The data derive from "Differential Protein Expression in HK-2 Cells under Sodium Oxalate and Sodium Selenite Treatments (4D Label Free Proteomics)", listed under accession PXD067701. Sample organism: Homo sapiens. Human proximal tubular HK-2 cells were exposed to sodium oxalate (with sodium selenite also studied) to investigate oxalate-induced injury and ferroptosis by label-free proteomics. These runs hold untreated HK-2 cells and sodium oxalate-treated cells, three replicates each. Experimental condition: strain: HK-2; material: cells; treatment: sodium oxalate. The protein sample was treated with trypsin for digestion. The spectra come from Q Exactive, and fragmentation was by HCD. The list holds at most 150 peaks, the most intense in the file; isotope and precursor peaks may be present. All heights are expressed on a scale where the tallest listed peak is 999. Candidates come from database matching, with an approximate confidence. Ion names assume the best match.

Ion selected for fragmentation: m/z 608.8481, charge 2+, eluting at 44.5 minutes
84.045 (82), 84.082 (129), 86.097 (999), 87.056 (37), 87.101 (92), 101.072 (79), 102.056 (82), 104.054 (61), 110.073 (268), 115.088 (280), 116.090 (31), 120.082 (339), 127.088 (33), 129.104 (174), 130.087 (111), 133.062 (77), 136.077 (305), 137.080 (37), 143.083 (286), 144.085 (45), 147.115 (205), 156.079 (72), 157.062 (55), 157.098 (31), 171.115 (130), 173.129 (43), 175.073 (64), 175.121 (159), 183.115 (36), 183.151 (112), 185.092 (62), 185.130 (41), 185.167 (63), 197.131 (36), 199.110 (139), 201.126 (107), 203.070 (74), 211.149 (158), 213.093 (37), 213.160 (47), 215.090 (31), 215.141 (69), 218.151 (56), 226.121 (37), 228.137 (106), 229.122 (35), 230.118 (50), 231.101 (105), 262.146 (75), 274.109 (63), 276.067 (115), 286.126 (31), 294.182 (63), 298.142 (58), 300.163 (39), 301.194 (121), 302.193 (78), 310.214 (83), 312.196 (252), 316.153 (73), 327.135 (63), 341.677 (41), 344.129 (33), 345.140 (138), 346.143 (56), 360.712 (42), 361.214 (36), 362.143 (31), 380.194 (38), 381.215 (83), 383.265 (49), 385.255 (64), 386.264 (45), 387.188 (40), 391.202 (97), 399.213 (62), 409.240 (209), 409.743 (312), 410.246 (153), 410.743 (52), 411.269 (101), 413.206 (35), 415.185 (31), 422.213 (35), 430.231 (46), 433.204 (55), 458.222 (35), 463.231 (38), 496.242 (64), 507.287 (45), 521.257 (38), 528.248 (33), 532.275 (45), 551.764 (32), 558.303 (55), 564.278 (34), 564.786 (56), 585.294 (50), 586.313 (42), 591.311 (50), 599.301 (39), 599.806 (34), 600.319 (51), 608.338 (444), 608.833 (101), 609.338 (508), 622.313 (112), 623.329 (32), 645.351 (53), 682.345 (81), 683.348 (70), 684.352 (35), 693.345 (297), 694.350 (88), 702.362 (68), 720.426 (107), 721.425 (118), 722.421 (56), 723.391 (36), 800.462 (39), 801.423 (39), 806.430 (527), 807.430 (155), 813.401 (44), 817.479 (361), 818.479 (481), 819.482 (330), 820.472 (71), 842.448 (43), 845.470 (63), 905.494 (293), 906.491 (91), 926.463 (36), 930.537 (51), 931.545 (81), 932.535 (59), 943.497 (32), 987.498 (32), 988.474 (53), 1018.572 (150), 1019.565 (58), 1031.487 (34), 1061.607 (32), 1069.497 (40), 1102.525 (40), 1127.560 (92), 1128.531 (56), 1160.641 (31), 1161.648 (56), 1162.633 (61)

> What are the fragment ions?
y1+: 175.121
y4+: 521.257
y5+: 622.313
y6+: 693.345
y7+: 806.430
y8+: 905.494
y9+: 1018.572
b2+: 199.110
b3+: 312.196
b4+: 411.269
b3-H2O+: 294.182
a2+: 171.115
prec-NH3++: 600.319
int(PLV): 310.214
imm. Q-NH3: 84.045
imm. L/I: 86.097
imm. Q: 101.072
imm. M: 104.054
imm. L/I iso1: 87.101
y6+ iso1: 694.350
y7+ iso1: 807.430
y8+ iso1: 906.491

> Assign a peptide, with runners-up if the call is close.
TPLVLATQMSR (high, 99%)

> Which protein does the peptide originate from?
Uveal autoantigen with coiled-coil domains and ankyrin repeats (UACA, Q9BZF9), residues 169 to 179.